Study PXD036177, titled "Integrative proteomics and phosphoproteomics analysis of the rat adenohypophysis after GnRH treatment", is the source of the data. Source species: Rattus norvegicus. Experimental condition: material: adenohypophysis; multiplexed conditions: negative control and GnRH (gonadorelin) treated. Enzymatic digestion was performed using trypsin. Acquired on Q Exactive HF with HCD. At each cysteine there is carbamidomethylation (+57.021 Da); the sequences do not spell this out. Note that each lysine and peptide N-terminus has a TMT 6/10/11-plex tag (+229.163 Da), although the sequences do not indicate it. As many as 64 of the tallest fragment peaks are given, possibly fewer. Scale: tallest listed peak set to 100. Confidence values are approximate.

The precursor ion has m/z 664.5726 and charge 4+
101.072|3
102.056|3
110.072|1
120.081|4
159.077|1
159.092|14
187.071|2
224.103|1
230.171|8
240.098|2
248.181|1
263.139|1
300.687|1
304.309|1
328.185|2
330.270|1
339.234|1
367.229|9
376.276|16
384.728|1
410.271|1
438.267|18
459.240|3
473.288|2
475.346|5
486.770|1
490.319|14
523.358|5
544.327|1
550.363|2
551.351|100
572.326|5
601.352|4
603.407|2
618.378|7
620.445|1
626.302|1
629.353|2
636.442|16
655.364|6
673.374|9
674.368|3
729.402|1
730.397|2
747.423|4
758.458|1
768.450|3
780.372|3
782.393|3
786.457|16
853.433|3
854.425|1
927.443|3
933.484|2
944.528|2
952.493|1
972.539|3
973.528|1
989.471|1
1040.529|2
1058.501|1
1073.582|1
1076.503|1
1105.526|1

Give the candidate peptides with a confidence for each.
DNLTLWTSDM[+15.9949]QGDGEEQNK
ID confidence: very high
Could also be: none

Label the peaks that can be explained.
* 786.457 = b(5)
* 376.276 = y(1)
* 490.319 = y(2)
* 159.092 = W immonium
* 673.374 = b(4)
* 230.171 = whole tag
* 618.378 = y(3)
* 655.364 = b(4)-H2O
* 572.326 = b(3)
* 747.423 = y(4)
* 601.352 = y(3)-NH3
* 102.056 = E immonium
* 972.539 = b(6)
* 768.450 = b(5)-H2O
* 459.240 = b(2)
* 101.072 = Q immonium
* 933.484 = y(6)
* 473.288 = y(2)-NH3
* 730.397 = y(4)-NH3
* 1105.526 = y(8)
* 729.402 = y(4)-H2O
* 758.458 = a(5)
* 1073.582 = b(7)
* 544.327 = a(3)